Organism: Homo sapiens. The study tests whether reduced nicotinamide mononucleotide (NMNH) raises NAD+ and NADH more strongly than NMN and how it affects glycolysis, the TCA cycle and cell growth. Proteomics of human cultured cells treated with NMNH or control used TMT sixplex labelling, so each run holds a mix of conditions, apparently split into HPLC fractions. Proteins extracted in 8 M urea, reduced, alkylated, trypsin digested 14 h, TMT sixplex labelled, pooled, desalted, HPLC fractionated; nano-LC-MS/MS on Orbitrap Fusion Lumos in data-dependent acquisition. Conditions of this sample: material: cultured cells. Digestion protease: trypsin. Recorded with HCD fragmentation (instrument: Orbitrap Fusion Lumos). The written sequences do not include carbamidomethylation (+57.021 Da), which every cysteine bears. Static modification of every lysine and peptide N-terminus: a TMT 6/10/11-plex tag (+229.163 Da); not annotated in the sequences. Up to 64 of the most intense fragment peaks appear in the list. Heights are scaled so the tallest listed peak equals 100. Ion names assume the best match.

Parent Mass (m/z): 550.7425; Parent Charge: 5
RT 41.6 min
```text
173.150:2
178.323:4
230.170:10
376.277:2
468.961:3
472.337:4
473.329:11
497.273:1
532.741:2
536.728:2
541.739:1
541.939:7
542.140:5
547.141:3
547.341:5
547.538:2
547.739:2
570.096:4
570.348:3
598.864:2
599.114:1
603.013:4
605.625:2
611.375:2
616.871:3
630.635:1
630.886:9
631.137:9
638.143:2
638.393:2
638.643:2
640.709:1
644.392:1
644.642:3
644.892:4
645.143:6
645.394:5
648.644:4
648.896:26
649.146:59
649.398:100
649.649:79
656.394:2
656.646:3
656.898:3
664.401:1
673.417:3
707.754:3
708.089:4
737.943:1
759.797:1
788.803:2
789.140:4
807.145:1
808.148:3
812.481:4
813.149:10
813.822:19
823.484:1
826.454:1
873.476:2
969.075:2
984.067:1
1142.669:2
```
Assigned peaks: [(376.277, "y1 +K"), (473.329, "y2 +P"), (472.337, "y4²⁺ +LK"), (616.871, "y6²⁺ +CE"), (673.417, "y7²⁺ +L"), (737.943, "y8²⁺ +E"), (611.375, "y9³⁺ +K"), (468.961, "b6³⁺"), (603.013, "b9³⁺ +LCE"), (640.709, "b10³⁺ +L"), (759.797, "b11³⁺ +K"), (664.401, "y7-H2O²⁺"), (547.141, "prec-H2O⁵⁺"), (547.341, "prec-NH3⁵⁺"), (230.170, "cleaved tag"), (547.538, "prec-NH3⁵⁺+i"), (547.739, "prec-NH3⁵⁺+2i")]
Call: TTEKKELCELKPK - very likely
Mods: only the fixed ones
Molecular formula: C109[13C]20H222N23[15N]5O33S
Calculated mass: 2748.6798 Da
Precursor neutral mass: 2748.676 Da
Stretches of unproven order: T1-K4, C8-E9